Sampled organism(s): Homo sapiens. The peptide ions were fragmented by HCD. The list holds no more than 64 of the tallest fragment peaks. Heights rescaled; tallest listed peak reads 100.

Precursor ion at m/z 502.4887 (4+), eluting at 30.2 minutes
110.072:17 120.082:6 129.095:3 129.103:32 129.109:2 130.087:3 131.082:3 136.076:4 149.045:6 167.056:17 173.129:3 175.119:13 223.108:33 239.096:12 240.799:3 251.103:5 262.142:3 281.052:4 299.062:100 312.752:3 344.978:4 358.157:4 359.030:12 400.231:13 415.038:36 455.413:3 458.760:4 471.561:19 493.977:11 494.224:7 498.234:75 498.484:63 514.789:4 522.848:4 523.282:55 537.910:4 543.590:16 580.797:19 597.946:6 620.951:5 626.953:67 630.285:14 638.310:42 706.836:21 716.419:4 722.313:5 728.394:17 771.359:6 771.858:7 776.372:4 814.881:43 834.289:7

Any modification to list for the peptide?
None.

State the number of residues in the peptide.
Its length is 16 residues.

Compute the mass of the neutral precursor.
Take the m/z, subtract 1.00728, multiply what remains by 4, and you get 2005.926 Da.

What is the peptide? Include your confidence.
KSYSEHDDERVNFPQR
Confidence in the match: very high, 99%

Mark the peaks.
y1 (175.119), y3 (400.231), y7²⁺ (458.760), y8²⁺ (523.282), y9²⁺ (580.797), y10²⁺ (638.310), y11²⁺ (706.836), y11³⁺ (471.561), y12²⁺ (771.359), y13²⁺ (814.881), y13³⁺ (543.590), y14³⁺ (597.946), y15³⁺ (626.953), b6-NH3²⁺ (358.157), b12-NH3²⁺ (722.313), prec-NH3⁴⁺ (498.234), internal SY-CO (223.108), internal SY (251.103), imm H (110.072), imm F (120.082), imm Y (136.076), prec-NH3⁴⁺ iso1 (498.484), y12²⁺ iso1 (771.858)

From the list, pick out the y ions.
y1, y3, y7, y8, y9, y10, y11, y12, y13, y14 and y15.